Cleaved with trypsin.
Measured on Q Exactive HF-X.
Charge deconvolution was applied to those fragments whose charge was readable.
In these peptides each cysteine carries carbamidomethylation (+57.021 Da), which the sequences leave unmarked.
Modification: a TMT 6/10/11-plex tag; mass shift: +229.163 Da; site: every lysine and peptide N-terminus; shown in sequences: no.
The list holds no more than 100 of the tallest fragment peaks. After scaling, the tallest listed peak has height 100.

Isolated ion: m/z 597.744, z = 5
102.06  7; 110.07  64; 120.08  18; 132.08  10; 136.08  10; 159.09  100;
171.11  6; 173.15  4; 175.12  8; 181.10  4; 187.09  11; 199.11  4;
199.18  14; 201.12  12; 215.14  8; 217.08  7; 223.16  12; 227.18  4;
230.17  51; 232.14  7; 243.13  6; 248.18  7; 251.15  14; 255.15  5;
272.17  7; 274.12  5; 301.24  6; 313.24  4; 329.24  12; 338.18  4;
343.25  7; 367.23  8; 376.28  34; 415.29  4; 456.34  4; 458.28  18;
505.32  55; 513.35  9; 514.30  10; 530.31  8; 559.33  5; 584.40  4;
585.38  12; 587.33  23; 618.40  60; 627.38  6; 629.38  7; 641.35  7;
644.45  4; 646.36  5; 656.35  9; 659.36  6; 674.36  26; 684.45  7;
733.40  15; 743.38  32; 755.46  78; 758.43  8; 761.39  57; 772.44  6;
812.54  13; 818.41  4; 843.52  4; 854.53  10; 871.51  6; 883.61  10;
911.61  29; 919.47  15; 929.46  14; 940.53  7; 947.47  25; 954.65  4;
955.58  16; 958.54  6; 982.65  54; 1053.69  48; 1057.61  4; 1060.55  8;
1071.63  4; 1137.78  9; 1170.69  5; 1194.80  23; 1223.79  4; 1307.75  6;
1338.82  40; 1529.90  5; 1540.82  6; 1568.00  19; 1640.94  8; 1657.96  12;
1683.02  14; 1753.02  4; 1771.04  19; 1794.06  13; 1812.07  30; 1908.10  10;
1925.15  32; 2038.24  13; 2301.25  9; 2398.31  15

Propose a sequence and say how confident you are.
VEESSWLIEDGKVVTVHLEK, 99%

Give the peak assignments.
376.28: y1, 505.32: y2, 618.40: y3, 755.46: y4, 854.53: y5, 955.58: y6, 1568.00: y10, 1683.02: y11, 1812.07: y12, 1925.15: y13, 2038.24: y14, 329.24: b1, 458.28: b2, 587.33: b3, 674.36: b4, 761.39: b5, 947.47: b6, 1060.55: b7, 1794.06: y12-H2O, 656.35: b4-H2O, 743.38: b5-H2O, 929.46: b6-H2O, 301.24: a1, 559.33: a3, 646.36: a4, 733.40: a5, 919.47: a6, 199.18: int. LI-CO, 201.12: int. VT, 215.14: int. IE-CO, 217.08: int. ES, 223.16: int. HL-CO, 227.18: int. LI, 243.13: int. IE, 251.15: int. HL, 274.12: int. SW, 338.18: int. TVH, 415.29: int. GK, 530.31: int. DGK, 629.38: int. DGKV, 659.36: int. EDGK, 102.06: E immonium, 110.07: H immonium, 159.09: W immonium, 230.17: cleaved tag

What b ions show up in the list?
b1, b2, b3, b4, b5, b6 and b7.